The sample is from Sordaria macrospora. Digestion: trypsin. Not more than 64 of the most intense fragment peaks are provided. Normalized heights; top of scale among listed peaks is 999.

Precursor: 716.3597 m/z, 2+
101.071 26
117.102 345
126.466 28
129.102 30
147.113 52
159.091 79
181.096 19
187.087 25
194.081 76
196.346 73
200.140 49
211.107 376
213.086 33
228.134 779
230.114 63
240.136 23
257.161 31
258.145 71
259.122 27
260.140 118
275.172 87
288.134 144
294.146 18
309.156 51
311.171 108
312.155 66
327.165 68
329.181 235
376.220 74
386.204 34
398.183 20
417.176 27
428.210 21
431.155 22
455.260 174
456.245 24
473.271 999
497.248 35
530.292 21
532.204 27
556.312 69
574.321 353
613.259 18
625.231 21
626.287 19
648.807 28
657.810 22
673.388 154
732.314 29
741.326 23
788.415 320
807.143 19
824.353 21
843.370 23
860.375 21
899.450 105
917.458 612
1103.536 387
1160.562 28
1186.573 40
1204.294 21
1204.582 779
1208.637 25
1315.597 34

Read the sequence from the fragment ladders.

The uncharged mass of the precursor at m/z 716.3597 (2+) is 1430.705 Da.

y series (read from the C-terminus; start 19.018, water plus a proton):
y1 147.113: +128.095 = K
y2 275.172: +128.059 = Q
y3 376.220: +101.048 = T
y4 473.271: +97.051 = P
y5 574.321: +101.050 = T
y6 673.388: +99.067 = V
y7 788.415: +115.027 = D
y8 917.458: +129.043 = E
y9 1103.536: +186.078 = W
y10 1204.582: +101.046 = T
Subtract the last y ion from the whole peptide (MH+): 227.13 = a mass that would fit A + R, or L/I + N, or Q + V

The b-ion series, read from the N-terminus, with a start of 1.007 (one proton):
b2 228.134: +227.127 = a mass that would fit A + R, or L/I + N, or Q + V
b3 329.181: +101.047 = T

Result: (227.127 Da)TWEDVTPTQK, incomplete where a mass is shown.

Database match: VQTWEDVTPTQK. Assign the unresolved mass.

- VQ: calculated 227.127, observed 227.127
Whole peptide: calculated 1430.704 Da, measured 1430.705.

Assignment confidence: high, 99%
Peak labels: 147.113 (y(1)+), 275.172 (y(2)+), 376.220 (y(3)+), 473.271 (y(4)+), 574.321 (y(5)+), 673.388 (y(6)+), 788.415 (y(7)+), 917.458 (y(8)+), 1103.536 (y(9)+), 1204.582 (y(10)+), 228.134 (b(2)+), 329.181 (b(3)+), 129.102 (y(1)-H2O+), 257.161 (y(2)-H2O+), 258.145 (y(2)-NH3+), 455.260 (y(4)-H2O+), 456.245 (y(4)-NH3+), 556.312 (y(5)-H2O+), 899.450 (y(8)-H2O+), 1186.573 (y(10)-H2O+), 211.107 (b(2)-NH3+), 311.171 (b(3)-H2O+), 312.155 (b(3)-NH3+), 497.248 (b(4)-H2O+), 626.287 (b(5)-H2O+), 741.326 (b(6)-H2O+), 200.140 (a(2)+), 230.114 (internal QT), 260.140 (internal TW-CO), 288.134 (internal TW), 309.156 (internal PTQ-H2O), 327.165 (internal PTQ), 417.176 (internal TWE), 431.155 (internal WED), 532.204 (internal TWED), 101.071 (immonium Q), 159.091 (immonium W)